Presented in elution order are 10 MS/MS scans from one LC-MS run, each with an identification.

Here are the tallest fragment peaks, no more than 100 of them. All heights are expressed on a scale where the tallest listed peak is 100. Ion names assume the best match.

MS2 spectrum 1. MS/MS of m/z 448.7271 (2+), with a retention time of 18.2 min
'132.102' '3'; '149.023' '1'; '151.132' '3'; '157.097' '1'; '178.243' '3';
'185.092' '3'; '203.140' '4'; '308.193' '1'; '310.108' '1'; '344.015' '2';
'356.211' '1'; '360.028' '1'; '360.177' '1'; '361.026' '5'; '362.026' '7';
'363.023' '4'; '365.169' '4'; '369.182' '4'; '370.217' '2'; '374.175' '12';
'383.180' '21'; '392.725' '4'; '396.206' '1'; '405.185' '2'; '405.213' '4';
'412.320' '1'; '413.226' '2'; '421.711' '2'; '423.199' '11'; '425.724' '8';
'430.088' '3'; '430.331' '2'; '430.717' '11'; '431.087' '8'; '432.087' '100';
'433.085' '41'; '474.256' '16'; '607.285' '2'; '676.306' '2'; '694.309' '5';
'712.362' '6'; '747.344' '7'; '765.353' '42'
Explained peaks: y1 = 132.102, y2 = 203.140, y5 = 474.256, y7 = 712.362, y8^2+ = 405.213, b2 = 185.092, b4 = 423.199, b6 = 607.285, b8 = 765.353, b8^2+ = 383.180, y8-18^2+ = 396.206, b4-18 = 405.185, b7-18 = 676.306, b8-18 = 747.344, b8-18^2+ = 374.175, a2 = 157.097
Putative peptide: SPTHPSSAL
Probability correct: 0.99
Competing matches: -
Modifications: none
Formula: C38H61N11O14
Backbone bonds with an ion: 6 of 8

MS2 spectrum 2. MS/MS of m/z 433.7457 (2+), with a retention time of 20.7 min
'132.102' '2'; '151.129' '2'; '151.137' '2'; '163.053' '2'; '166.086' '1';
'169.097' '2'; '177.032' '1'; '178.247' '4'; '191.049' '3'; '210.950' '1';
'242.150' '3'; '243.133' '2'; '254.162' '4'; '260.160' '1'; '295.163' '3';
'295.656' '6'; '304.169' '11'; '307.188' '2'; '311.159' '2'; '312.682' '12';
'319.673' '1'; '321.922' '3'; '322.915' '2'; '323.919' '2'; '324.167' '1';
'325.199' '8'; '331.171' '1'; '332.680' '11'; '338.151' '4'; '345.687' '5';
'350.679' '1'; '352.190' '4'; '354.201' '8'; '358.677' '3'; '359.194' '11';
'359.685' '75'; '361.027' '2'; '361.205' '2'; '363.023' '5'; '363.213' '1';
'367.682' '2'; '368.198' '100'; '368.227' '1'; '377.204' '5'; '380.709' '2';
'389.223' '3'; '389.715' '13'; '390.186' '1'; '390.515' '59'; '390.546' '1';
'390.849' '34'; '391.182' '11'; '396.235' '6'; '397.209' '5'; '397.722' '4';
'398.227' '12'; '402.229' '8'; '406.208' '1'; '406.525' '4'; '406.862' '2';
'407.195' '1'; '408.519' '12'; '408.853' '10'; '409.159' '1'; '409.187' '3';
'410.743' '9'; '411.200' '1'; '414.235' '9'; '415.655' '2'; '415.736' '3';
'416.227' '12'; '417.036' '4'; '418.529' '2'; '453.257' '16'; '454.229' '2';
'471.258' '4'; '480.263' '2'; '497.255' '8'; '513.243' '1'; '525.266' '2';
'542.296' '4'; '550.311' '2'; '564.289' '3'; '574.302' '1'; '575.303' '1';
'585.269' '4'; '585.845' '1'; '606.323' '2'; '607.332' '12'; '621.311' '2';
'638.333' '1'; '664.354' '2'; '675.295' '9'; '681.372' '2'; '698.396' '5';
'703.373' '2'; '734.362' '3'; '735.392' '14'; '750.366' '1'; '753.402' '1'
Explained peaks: y1 = 132.102, y2 = 260.160, y4 = 414.235, y5 = 471.258, y6 = 542.296, y7 = 698.396, y8^2+ = 398.227, b2 = 169.097, b3 = 325.199, b4 = 396.235, b5 = 453.257, b6 = 550.311, b7 = 607.332, b7^2+ = 304.169, b8 = 735.392, b8^2+ = 368.198, y2-18 = 242.150, y2-17 = 243.133, y4-17 = 397.209, y5-17 = 454.229, y6-17 = 525.266, y7-17 = 681.372, y8-17^2+ = 389.715, b3-18 = 307.188, b7-18^2+ = 295.163, b7-17^2+ = 295.656, b8-18^2+ = 359.194, b8-17^2+ = 359.685, internal PR = 254.162
Putative peptide: APRAGPGQL
Probability correct: 0.99
Competing matches: -
Modifications: none
Formula: C37H63N13O11
Backbone bonds with an ion: 8 of 8

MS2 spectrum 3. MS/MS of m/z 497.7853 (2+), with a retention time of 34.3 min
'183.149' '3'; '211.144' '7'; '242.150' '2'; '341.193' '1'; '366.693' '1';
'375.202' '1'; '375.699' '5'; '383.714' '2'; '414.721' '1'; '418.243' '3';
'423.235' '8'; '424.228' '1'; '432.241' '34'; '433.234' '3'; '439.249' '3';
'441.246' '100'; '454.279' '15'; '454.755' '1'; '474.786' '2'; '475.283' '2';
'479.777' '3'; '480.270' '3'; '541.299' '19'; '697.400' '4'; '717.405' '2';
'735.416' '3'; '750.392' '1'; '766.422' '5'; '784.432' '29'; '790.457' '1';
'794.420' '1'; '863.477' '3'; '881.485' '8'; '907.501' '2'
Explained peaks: y5 = 541.299, y6 = 697.400, y7 = 784.432, y8 = 881.485, y8^2+ = 441.246, b2 = 211.144, b4 = 454.279, b7 = 735.416, b8 = 863.477, b8^2+ = 432.241, y2-18 = 242.150, y7-18 = 766.422, y7-18^2+ = 383.714, b7-18 = 717.405, b8-18^2+ = 423.235, a2 = 183.149, internal PSR = 341.193
Putative peptide: LPSRPPSQL
Probability correct: 0.99
Competing matches: -
Modifications: none
Formula: C44H75N13O13
Backbone bonds with an ion: 6 of 8

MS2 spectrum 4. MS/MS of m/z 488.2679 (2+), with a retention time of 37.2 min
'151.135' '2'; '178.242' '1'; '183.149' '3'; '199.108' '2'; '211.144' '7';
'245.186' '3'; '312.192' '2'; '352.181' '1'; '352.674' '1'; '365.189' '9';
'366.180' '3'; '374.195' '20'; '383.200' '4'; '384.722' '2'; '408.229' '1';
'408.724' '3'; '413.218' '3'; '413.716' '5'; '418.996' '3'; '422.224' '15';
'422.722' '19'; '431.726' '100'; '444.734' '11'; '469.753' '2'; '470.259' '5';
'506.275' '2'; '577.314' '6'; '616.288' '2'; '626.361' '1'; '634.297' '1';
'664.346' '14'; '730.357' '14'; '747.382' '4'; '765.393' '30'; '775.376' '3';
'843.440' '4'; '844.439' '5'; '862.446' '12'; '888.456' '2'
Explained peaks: y4 = 506.275, y5 = 577.314, y6 = 664.346, y7 = 765.393, y7^2+ = 383.200, y8 = 862.446, y8^2+ = 431.726, b2 = 211.144, b3 = 312.192, b5 = 470.259, b6 = 626.361, b8 = 844.439, b8^2+ = 422.722, y7-18 = 747.382, y7-18^2+ = 374.195, b8-18^2+ = 413.716, a2 = 183.149, internal PT = 199.108
Putative peptide: IPTSARSML
Probability correct: 0.99
Competing matches: -
Modifications: none
Formula: C41H74N12O13S
Backbone bonds with an ion: 7 of 8

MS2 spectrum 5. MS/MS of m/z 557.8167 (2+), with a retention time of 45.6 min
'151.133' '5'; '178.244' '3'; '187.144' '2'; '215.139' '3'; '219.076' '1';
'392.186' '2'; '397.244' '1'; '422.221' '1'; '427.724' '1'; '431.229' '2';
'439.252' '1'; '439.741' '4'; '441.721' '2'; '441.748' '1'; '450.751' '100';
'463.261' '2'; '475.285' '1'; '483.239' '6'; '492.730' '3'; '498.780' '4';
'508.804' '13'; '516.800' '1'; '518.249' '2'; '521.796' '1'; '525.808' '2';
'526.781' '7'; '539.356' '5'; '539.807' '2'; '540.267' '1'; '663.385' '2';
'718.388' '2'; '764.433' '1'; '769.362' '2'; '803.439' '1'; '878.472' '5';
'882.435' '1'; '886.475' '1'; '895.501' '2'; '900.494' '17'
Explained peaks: y4 = 397.244, y7 = 803.439, y8 = 900.494, y8^2+ = 450.751, b2 = 215.139, b6 = 718.388, b8 = 886.475, y8-18^2+ = 441.748, y9-17^2+ = 498.780, a2 = 187.144
Putative peptide: TLPSYRPAPL
Probability correct: 0.90
Competing matches: -
Modifications: none
Formula: C52H83N13O14
Backbone bonds with an ion: 4 of 9

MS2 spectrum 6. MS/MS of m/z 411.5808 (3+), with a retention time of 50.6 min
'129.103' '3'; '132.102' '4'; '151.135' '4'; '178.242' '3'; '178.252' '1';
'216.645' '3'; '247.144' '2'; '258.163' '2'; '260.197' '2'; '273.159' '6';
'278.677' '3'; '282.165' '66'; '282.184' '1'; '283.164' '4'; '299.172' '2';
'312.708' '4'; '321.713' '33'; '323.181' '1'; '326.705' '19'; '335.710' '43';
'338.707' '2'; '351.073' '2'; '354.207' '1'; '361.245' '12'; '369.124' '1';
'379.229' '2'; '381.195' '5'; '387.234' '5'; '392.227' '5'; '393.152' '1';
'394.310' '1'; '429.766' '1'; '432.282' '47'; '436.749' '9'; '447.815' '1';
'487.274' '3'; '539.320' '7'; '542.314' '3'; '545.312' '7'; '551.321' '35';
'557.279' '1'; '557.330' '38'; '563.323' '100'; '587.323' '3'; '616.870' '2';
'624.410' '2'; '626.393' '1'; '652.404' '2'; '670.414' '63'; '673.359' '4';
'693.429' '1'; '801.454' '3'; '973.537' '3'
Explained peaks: y1 = 132.102, y2 = 260.197, y3 = 361.245, y4 = 432.282, y4^2+ = 216.645, y5 = 563.323, y5^2+ = 282.165, y6^2+ = 338.707, b5 = 557.330, b6 = 670.414, b6^2+ = 335.710, b7 = 801.454, b8^2+ = 436.749, b9 = 973.537, b9^2+ = 487.274, b10^2+ = 551.321, y5-18 = 545.312, y5-18^2+ = 273.159, b5-18 = 539.320, b6-18 = 652.404, b6-18^2+ = 326.705, b7-18^2+ = 392.227, b10-18^2+ = 542.314, prec^2+ = 616.870
Putative peptide: KVLDTIMATKL
Probability correct: 0.99
Competing matches: -
Modifications: none
Formula: C55H101N13O16S
Backbone bonds with an ion: 6 of 10

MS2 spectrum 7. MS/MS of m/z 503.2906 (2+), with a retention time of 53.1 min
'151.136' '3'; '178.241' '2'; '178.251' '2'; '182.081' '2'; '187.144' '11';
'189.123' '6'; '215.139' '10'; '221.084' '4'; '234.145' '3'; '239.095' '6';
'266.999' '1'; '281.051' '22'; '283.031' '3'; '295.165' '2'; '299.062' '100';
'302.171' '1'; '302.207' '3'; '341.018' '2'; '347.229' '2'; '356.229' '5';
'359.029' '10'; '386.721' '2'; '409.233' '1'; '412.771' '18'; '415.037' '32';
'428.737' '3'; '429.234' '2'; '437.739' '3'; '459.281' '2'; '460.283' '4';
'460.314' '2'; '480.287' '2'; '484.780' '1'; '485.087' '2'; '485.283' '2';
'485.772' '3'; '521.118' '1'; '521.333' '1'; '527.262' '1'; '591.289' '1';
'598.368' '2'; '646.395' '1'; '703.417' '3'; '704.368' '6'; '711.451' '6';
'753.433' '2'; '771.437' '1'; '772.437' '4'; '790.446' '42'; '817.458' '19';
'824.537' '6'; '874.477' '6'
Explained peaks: y2 = 189.123, y3 = 302.207, b6 = 591.289, b7 = 704.368, b8 = 817.458, b8^2+ = 409.233, b9 = 874.477, b9^2+ = 437.739, b9-18^2+ = 428.737
Putative peptide: SPHPTALLGL
Probability correct: 0.90
Competing matches: -
Modifications: none
Formula: C46H76N12O13
Backbone bonds with an ion: 4 of 9
Likely interfering peptide: TLSGWILSK (2+, m/z 502.79): b2 = 215.139, y2 = 234.145, b3 = 302.171, y3 = 347.229, y4 = 460.314, y5 = 646.395, y6 = 703.417, b7 = 771.437, y7 = 790.446

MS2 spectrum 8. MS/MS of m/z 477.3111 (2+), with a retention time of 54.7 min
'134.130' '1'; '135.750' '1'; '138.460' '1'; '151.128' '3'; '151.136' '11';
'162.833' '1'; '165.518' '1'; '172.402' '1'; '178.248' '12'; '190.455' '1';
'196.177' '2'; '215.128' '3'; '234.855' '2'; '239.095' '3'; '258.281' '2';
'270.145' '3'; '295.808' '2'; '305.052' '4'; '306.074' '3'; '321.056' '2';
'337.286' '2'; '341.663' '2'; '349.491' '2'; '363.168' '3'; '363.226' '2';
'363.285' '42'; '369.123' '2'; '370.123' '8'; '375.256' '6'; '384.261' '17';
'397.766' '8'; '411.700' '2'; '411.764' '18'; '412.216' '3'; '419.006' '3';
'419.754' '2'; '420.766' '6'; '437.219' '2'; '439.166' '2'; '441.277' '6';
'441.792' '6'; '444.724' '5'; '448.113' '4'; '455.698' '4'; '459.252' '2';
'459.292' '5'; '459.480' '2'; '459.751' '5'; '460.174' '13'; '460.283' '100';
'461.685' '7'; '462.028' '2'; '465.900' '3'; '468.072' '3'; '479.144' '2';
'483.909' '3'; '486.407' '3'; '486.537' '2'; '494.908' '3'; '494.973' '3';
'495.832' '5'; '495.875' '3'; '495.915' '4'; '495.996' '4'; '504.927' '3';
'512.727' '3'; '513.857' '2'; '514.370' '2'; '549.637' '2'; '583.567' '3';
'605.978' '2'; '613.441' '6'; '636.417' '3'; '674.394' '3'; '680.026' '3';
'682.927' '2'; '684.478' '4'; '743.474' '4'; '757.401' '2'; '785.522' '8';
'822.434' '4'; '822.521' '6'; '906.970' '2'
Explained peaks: y4 = 514.370, y5 = 613.441, y6 = 684.478, y7 = 785.522, y8^2+ = 441.792, b3 = 270.145, b8 = 822.521, b8^2+ = 411.764, y7-18^2+ = 384.261
Putative peptide: APTAVRLLL
Probability correct: 0.99
Competing matches: -
Modifications: none
Formula: C44H80N12O11
Backbone bonds with an ion: 6 of 8

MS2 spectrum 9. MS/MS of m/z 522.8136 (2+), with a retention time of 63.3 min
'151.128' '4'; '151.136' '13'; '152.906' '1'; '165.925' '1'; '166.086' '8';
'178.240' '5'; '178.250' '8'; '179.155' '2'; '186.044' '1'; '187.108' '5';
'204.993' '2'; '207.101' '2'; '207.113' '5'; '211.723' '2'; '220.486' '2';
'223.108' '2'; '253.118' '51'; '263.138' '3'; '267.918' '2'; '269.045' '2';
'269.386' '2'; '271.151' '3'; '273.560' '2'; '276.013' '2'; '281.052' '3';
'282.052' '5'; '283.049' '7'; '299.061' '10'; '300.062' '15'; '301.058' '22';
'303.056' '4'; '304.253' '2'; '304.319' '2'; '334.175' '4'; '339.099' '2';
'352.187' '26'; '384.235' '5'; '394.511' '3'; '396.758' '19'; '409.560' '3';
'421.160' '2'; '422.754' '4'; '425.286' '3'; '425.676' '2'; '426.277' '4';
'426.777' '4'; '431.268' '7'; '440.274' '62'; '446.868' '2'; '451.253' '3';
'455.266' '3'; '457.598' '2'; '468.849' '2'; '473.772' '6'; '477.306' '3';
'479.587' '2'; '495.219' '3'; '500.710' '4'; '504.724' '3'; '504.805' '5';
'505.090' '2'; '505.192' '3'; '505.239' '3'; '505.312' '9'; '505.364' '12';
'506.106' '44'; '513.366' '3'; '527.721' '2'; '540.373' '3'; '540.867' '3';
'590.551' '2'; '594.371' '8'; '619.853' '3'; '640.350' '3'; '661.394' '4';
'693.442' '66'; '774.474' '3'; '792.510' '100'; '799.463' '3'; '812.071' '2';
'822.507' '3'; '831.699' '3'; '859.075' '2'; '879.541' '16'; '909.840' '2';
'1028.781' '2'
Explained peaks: y1 = 166.086, y2 = 253.118, y3 = 352.187, y4 = 451.253, y6 = 661.394, y7 = 774.474, b2 = 271.151, b3 = 384.235, b5 = 594.371, b6 = 693.442, b7 = 792.510, b7^2+ = 396.758, b8 = 879.541, b8^2+ = 440.274, y3-18 = 334.175, b8-18^2+ = 431.268, internal VS = 187.108
Putative peptide: NRLPLVVSF
Probability correct: 0.99
Competing matches: -
Modifications: none
Formula: C49H81N13O12
Backbone bonds with an ion: 6 of 8

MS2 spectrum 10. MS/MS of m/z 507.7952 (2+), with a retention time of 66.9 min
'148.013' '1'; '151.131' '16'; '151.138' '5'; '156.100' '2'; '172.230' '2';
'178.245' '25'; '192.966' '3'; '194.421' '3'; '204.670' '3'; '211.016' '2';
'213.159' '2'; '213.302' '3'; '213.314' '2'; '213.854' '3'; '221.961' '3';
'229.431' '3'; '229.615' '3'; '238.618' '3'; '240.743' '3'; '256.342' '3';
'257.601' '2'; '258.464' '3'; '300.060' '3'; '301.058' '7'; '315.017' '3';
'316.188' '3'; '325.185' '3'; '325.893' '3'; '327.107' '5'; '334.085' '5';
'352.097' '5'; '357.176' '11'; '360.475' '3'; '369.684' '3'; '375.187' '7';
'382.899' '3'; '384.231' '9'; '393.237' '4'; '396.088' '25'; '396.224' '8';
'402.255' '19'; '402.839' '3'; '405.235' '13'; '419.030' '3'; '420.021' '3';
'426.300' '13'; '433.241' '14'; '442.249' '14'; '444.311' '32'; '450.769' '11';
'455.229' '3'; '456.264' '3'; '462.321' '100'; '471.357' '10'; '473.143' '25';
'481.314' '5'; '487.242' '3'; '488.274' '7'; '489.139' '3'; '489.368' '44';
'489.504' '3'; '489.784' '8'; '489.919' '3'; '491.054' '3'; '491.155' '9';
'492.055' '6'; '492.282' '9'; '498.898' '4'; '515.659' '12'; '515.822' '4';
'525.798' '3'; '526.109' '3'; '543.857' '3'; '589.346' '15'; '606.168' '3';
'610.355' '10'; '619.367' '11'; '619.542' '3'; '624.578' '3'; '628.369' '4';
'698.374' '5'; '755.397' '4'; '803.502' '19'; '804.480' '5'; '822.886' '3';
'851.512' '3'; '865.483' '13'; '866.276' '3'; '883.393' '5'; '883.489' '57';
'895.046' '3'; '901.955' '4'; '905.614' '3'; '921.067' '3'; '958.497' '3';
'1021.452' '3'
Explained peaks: y4 = 405.235, y6 = 619.367, b4 = 396.224, b6 = 610.355, b9 = 883.489, y2-18 = 213.159, y5-18 = 488.274, b5-17 = 492.282, b9-18 = 865.483
Putative peptide: APNILTSSVL
Probability correct: 0.90
Competing matches: -
Modifications: none
Formula: C45H79N11O15
Backbone bonds with an ion: 3 of 9

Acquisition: The biological material was derived from Homo sapiens. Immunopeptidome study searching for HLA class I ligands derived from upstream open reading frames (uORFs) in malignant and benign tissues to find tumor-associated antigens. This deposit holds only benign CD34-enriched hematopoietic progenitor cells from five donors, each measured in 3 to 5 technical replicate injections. The sample: material: CD34-enriched hematopoietic progenitor cells from mobilized blood; clinical group: benign (no hematological malignancy); extract: HLA class I peptides (W6/32 immunoaffinity); method: nano-LC-MS/MS, Orbitrap Fusion Lumos, CID, positive. Protease: none. Fragmentation method: CID.